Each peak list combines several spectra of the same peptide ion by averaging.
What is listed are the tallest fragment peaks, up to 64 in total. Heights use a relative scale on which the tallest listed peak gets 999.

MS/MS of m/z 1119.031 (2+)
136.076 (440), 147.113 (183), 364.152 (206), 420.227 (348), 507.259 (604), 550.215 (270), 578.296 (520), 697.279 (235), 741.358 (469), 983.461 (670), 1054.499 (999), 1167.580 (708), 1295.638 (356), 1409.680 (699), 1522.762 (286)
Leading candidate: TSYSEFLNQLANQYASC[+57.0215]LK (prob. 99%)
Calculated monoisotopic mass: 2236.0470 Da
Bond coverage: 11 of 18
Stretches of unproven order: T1-F6, N12-Q13, C17-L18
What each peak is:
- 1054.50: y(9)
- 1167.58: y(10)
- 1409.68: y(12)
- 983.46: y(8)
- 507.26: y(4)
- 578.30: y(5)
- 741.36: y(6)
- 136.08: imm. Y
- 1295.64: y(11)
- 420.23: y(3)
- 1522.76: y(13)
- 550.22: b(5)-H2O
- 697.28: b(6)-H2O
- 364.15: int(SEF)
- 147.11: y(1)

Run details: The analysed material came from Escherichia coli. The data were collected using HCD fragmentation.